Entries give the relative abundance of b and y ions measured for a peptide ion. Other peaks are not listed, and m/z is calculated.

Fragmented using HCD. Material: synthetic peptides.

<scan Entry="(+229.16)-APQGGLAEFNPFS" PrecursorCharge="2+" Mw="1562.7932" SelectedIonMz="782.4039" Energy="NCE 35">
<mz>253.118 301.207 350.171 398.260 464.214 526.319 583.340 640.362 753.446 824.483 953.525 1100.594 1166.548 1214.637</mz>
<abundance>0.36 0.53 1.00 0.04 0.09 0.24 0.12 0.82 0.82 0.59 0.96 0.29 0.03 0.63</abundance>
<assignment>"y2" "b1" "y3" "b2" "y4" "b3" "b4" "b5" "b6" "b7" "b8" "b9" "y11" "b10"</assignment>
</scan>

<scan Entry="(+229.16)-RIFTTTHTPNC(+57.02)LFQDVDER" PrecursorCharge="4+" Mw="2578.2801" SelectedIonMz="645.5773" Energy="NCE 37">
<mz>175.119 193.639 259.632 304.162 362.880 386.271 396.563 419.188 424.763 428.914 466.928 475.287 518.257 520.271 543.817 557.966 594.340 633.284 696.814 699.888 761.342 779.904 836.446 848.519 908.411 949.567 1021.495 1086.626 1181.526 1187.673 1295.568</mz>
<abundance>0.24 0.01 0.01 1.00 0.07 0.03 0.17 0.11 0.02 0.04 0.32 0.21 0.27 0.27 0.51 0.03 0.49 0.35 0.03 0.24 0.36 0.09 0.03 0.02 0.53 0.08 0.09 0.01 0.04 0.04 0.03</abundance>
<assignment>"y1" "b1++" "y4++" "y2" "b7+++" "b1" "b8+++" "y3" "b5++" "b9+++" "b10+++" "b6++" "y4" "b11+++" "b7++" "b12+++" "b8++" "y5" "y11++" "b10++" "y6" "b11++" "b12++" "b5" "y7" "b6" "y8" "b7" "y9" "b8" "y10"</assignment>
</scan>

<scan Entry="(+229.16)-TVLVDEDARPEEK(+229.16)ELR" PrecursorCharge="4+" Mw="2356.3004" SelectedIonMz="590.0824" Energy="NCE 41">
<mz>175.119 288.203 331.218 377.219 387.755 417.246 430.286 452.277 452.931 491.274 516.798 534.288 543.370 565.324 572.630 605.653 614.840 642.439 643.348 647.695 676.371 678.893 690.709 727.888 728.404 736.407 757.466 774.503 792.409 800.928 858.442 886.508 903.546 907.976 964.518 1001.535 1014.052 1072.572 1129.641</mz>
<abundance>0.46 0.66 0.28 0.06 0.06 0.02 0.54 0.09 1.00 0.08 0.05 0.16 0.54 0.52 0.01 0.02 0.05 0.15 0.05 0.01 0.03 0.17 0.11 0.04 0.07 0.02 0.28 0.01 0.05 0.06 0.07 0.06 0.02 0.08 0.08 0.21 0.04 0.01 0.04</abundance>
<assignment>"y1" "y2" "b1" "y7+++" "y4++" "y3" "b2" "y5++" "y9+++" "y10+++" "y6++" "y11+++" "b3" "y7++" "y12+++" "y13+++" "b9++" "b4" "y14+++" "b13+++" "y15+++" "y9++" "b14+++" "b11++" "b15+++" "y10++" "b5" "y4" "b12++" "y11++" "y12++" "b6" "y5" "y13++" "y14++" "b7" "y15++" "b8" "y7"</assignment>
</scan>

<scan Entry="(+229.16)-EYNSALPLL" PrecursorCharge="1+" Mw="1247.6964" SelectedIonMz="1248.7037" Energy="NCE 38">
<mz>245.186 342.239 359.213 522.276 636.319 723.351 794.388 907.472 1004.525</mz>
<abundance>0.02 0.07 0.45 0.24 0.47 1.00 0.95 0.24 0.01</abundance>
<assignment>"y2" "y3" "b1" "b2" "b3" "b4" "b5" "b6" "b7"</assignment>
</scan>

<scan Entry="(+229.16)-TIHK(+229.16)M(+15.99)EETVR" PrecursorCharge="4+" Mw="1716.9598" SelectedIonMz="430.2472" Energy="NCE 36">
<mz>175.119 274.187 291.184 313.544 331.218 362.556 375.235 405.570 444.302 448.585 469.813 504.278 515.290 569.310 581.361 633.320 780.356</mz>
<abundance>0.37 0.09 0.31 0.15 0.50 0.03 0.23 0.02 1.00 0.03 0.10 0.21 0.01 0.02 0.06 0.17 0.02</abundance>
<assignment>"y1" "y2" "b3++" "b4+++" "b1" "b5+++" "y3" "b6+++" "b2" "b7+++" "b4++" "y4" "b9+++" "y7++" "b3" "y5" "y6"</assignment>
</scan>

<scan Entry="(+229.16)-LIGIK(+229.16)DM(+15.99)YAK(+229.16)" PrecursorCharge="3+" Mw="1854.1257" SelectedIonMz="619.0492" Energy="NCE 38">
<mz>343.254 376.276 447.313 456.338 492.355 513.360 549.868 610.376 615.352 623.386 626.444 700.405 704.917 740.436 756.947 757.412</mz>
<abundance>0.63 0.24 0.18 0.31 0.16 0.15 1.00 0.21 0.04 0.04 0.10 0.09 0.03 0.04 0.11 0.12</abundance>
<assignment>"b1" "y1" "y2" "b2" "b5++" "b3" "b6++" "y3" "y6++" "b7++" "b4" "y8++" "b8++" "b9++" "y9++" "y4"</assignment>
</scan>

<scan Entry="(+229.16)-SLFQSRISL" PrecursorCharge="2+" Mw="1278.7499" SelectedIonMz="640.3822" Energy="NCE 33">
<mz>132.102 219.134 317.202 332.218 430.286 474.777 488.319 531.319 574.835 575.351 577.355 703.410 705.413 792.445 850.478 963.562</mz>
<abundance>0.05 0.38 0.38 0.04 0.38 1.00 0.04 0.28 0.52 0.40 0.46 0.11 0.46 0.14 0.28 0.19</abundance>
<assignment>"y1" "y2" "b1" "y3" "b2" "b6++" "y4" "b7++" "b8++" "y5" "b3" "y6" "b4" "b5" "y7" "y8"</assignment>
</scan>

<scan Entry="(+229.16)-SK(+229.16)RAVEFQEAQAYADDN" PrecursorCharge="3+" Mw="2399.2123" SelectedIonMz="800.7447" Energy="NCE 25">
<mz>133.061 248.088 363.115 434.152 500.837 565.358 597.215 638.893 668.252 702.922 767.443 796.311 802.962 866.991 902.510 984.041 1019.560 1077.073 1134.587</mz>
<abundance>0.08 0.11 0.13 0.15 0.01 0.05 0.14 0.03 0.05 0.09 0.24 0.01 0.33 0.69 1.00 0.58 0.33 0.17 0.07</abundance>
<assignment>"y1" "y2" "y3" "y4" "b5++" "b6++" "y5" "b7++" "y6" "b8++" "b9++" "y7" "b10++" "b11++" "b12++" "b13++" "b14++" "b15++" "b16++"</assignment>
</scan>

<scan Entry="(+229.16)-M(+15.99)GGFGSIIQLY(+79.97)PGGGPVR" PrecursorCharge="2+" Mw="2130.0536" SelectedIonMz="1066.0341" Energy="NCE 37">
<mz>175.119 274.187 371.240 377.206 428.262 434.227 485.283 491.249 542.305 638.317 639.357 695.338 782.370 882.387 895.455 995.471 1008.539 1123.530 1136.597 1236.614 1249.681 1349.698 1436.730 1493.751 1640.820 1697.841 1754.863</mz>
<abundance>0.58 0.02 0.30 0.19 0.27 0.06 0.20 0.07 0.08 0.08 1.00 0.03 0.12 0.25 0.13 0.24 0.09 0.02 0.06 0.23 0.05 0.14 0.05 0.12 0.05 0.05 0.10</abundance>
<assignment>"y1" "y2" "y3" "b1" "y4" "b2" "y5" "b3" "y6" "b4" "y7" "b5" "b6" "y8" "b7" "y9" "b8" "y10" "b9" "y11" "b10" "y12" "y13" "y14" "y15" "y16" "y17"</assignment>
</scan>

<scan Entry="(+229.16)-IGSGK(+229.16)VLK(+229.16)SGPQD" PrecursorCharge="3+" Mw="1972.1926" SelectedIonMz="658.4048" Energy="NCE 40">
<mz>262.103 343.254 359.156 400.276 416.178 451.297 500.831 503.210 557.373 715.443 736.002 743.953 779.518 787.469 808.029 815.980 860.468 973.552 1000.656 1072.620 1113.740</mz>
<abundance>0.11 0.97 0.71 0.28 0.12 0.45 0.49 0.15 0.41 0.24 0.19 0.16 0.20 0.28 0.18 1.00 0.47 0.44 0.16 0.23 0.15</abundance>
<assignment>"y2" "b1" "y3" "b2" "y4" "b5++" "b6++" "y5" "b7++" "y9++" "b8++" "y10++" "b9++" "y11++" "b10++" "y12++" "y6" "y7" "b6" "y8" "b7"</assignment>
</scan>